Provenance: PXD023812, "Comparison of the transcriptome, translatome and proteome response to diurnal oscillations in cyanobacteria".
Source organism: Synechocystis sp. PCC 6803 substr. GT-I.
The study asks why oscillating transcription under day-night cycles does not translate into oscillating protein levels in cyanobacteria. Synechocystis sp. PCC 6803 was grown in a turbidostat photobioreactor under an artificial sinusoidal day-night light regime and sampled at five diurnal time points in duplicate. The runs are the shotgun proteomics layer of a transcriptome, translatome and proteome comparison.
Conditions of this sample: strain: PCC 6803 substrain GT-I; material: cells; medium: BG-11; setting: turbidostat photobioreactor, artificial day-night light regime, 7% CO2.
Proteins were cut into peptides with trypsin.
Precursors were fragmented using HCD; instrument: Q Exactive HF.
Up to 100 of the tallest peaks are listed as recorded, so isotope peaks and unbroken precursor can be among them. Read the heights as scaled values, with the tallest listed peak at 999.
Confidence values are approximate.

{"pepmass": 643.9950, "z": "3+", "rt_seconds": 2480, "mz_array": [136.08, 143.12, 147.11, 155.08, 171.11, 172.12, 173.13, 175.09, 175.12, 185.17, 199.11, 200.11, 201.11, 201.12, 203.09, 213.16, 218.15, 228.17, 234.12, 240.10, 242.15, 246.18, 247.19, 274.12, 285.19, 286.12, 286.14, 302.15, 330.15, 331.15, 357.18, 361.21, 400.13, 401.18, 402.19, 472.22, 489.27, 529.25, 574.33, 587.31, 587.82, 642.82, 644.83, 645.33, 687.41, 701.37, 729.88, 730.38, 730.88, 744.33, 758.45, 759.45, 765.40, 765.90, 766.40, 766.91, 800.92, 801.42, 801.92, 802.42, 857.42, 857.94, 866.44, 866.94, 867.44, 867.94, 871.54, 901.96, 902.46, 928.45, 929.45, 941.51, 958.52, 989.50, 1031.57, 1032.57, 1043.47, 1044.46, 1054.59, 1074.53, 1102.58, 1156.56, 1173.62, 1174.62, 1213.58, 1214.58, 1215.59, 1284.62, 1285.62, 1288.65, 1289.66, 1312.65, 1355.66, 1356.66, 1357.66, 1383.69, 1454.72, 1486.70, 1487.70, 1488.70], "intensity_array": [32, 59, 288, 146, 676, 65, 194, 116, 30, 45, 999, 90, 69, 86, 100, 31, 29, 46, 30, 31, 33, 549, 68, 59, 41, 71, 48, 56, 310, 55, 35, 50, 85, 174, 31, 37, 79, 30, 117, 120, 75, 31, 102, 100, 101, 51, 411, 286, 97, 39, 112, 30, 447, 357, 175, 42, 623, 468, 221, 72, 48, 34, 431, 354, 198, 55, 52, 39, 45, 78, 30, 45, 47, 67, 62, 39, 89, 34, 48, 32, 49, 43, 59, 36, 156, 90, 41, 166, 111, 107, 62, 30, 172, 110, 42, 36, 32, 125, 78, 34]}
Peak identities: 147.11 [y1+ +K] | 246.18 [y2+ +V] | 361.21 [y3+ +D] | 489.27 [y5+ +GA] | 989.50 [y9+] | 1102.58 [y10+ +I] | 1173.62 [y11+ +A] | 587.31 [y11++] | 1288.65 [y12+ +D] | 701.37 [y13++ +I] | 729.88 [y14++ +G] | 765.40 [y15++ +A] | 800.92 [y16++ +A] | 866.44 [y17++ +M] | 901.96 [y18++ +A] | 199.11 [b2+ +[Delta:H(2)C(2)]-TA] | 330.15 [b3+ +M] | 401.18 [b4+ +A] | 472.22 [b5+ +A] | 529.25 [b6+ +G] | 228.17 [y2-H2O+] | 171.11 [a2+] | 302.15 [a3+] | 175.09 [int AM-CO] | 203.09 [int AM] | 242.15 [int AGI] | 274.12 [int AMA] | 286.14 [int GID] | 172.12 [a2+ 13C] | 200.11 [b2+ 13C] | 247.19 [y2+ 13C] | 331.15 [b3+ 13C] | 402.19 [b4+ 13C] | 587.82 [y11++ 13C] | 730.38 [y14++ 13C] | 730.88 [y14++ 13C2] | 765.90 [y15++ 13C] | 766.40 [y15++ 13C2] | 766.91 [y15++ 13C3] | 801.42 [y16++ 13C] | 801.92 [y16++ 13C2] | 802.42 [y16++ 13C3] | 866.94 [y17++ 13C] | 867.44 [y17++ 13C2] | 867.94 [y17++ 13C3] | 902.46 [y18++ 13C] | 1174.62 [y11+ 13C] | 1289.66 [y12+ 13C]
Interpretation: [Delta:H(2)C(2)]-TAMAAGIDAINRTEGADVK, very likely
Precursor mass error: +0.3 ppm
Explained intensity: 71%
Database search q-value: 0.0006
Precursor neutral mass: 1928.963 Da